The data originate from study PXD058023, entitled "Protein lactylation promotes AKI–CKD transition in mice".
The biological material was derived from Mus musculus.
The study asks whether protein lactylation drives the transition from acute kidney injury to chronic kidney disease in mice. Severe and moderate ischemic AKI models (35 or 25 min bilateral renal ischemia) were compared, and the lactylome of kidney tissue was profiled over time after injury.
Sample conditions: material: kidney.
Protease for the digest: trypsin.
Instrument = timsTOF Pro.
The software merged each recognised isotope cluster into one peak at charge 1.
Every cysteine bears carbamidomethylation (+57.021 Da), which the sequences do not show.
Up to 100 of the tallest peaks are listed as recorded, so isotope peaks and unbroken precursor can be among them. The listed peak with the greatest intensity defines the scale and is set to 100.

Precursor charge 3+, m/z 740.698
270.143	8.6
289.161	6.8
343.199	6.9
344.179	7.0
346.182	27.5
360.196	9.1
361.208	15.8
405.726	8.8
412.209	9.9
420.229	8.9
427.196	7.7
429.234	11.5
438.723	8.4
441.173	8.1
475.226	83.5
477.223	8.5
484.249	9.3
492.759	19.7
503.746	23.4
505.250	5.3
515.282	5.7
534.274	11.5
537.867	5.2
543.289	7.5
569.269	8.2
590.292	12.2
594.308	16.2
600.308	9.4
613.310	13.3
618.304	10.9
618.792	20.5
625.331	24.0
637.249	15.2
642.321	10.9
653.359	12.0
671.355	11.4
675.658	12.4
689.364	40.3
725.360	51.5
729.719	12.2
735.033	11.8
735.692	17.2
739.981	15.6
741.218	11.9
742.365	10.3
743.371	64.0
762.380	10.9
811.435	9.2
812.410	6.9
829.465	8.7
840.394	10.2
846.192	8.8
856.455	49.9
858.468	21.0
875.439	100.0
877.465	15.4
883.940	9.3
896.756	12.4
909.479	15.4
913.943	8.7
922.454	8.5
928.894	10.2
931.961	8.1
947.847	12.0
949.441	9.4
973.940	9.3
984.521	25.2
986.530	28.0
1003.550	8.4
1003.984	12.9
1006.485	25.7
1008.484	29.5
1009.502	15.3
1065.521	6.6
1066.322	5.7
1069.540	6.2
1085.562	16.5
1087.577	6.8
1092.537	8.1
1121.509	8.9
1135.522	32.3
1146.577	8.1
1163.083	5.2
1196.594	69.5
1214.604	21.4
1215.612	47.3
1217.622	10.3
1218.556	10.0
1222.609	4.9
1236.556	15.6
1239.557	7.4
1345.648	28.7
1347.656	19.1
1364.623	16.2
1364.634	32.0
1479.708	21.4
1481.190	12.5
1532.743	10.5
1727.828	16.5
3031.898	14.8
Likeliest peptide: PVYPGQTLQTEMWK[+86.0368]EGNR
Estimated confidence: probable
Chemical formula: C98H150N26O31S
Theoretical neutral mass: 2219.0681 Da
Share of listed intensity explained: 50%
Bonds covered: 12 of 17
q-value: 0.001
From protein: Peroxisomal multifunctional enzyme type 2 (Hsd17b4, P51660)
Species: Mus musculus
Neutral mass: 2219.072 Da
Residues whose order the peaks leave open: P1-Y3, P4-Q6, N17-R18
Assignments: 289.161 is y2 | 343.199 is internal QTL | 344.179 is internal K[+86.0368]E | 346.182 is y3 | 360.196 is b3 | 475.226 is y4 | 503.746 is y7++ | 618.792 is y9++ | 625.331 is internal PGQTLQ | 642.321 is b6 | 671.355 is y5-H2O | 689.364 is y5 | 725.360 is b7-H2O | 735.033 is parent-NH3+++ | 743.371 is b7 | 856.455 is b8 | 875.439 is y6 | 922.454 is y15-NH3++ | 984.521 is b9 | 1003.984 is y16-NH3++ | 1006.485 is y7 | 1085.562 is b10 | 1135.522 is y8 | 1196.594 is b11-H2O | 1214.604 is b11 | 1218.556 is y9-H2O | 1236.556 is y9 | 1345.648 is b12 | 1364.623 is y10 | 1727.828 is b14-H2O